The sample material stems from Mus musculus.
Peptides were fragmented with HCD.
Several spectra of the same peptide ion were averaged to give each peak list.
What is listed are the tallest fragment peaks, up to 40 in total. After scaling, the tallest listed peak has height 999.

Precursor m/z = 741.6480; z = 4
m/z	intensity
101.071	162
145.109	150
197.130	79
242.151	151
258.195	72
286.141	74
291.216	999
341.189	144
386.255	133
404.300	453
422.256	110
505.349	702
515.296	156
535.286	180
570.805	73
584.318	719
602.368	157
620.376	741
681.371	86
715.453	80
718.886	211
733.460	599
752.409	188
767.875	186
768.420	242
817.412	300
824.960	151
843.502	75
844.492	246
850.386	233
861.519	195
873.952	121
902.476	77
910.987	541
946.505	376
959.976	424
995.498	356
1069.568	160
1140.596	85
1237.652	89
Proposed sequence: (itraq4)-LQES(ph)PAPEK(itraq4)GEVLGDALQLDTLK(itraq4), very high, 99%
Elemental formula: C119[13C]9H216N30[15N]3O44P | Theoretical neutral mass: 2962.5630 Da | Intensity explained: 91% | Order not fixed by the main ion series: S4-A6, P7-E11, G14-D15
Peak annotations: 291.216 y1; 620.376 y4; 584.318 b4-H3PO4; 505.349 y3; 733.460 y5; 910.987 b15-H3PO4²⁺; 404.300 y2; 959.976 b15²⁺; 946.505 b16-H3PO4²⁺; 995.498 b16²⁺; 817.412 b12²⁺; 844.492 y6-NH3; 768.420 b12-H3PO4²⁺; 850.386 b6; 718.886 b11-H3PO4²⁺; 861.519 y6; 752.409 b6-H3PO4; 767.875 b11²⁺; 101.071 imm. Q; 602.368 y4-H2O; 515.296 b3; 242.151 internal LQ; 824.960 b13-H3PO4²⁺; 145.109 cleaved tag; 386.255 b2; 873.952 b13²⁺; 422.256 y6-H2O²⁺; 681.371 b5-H3PO4; 715.453 y5-H2O; 843.502 y6-H2O; 286.141 internal GEV; 258.195 b1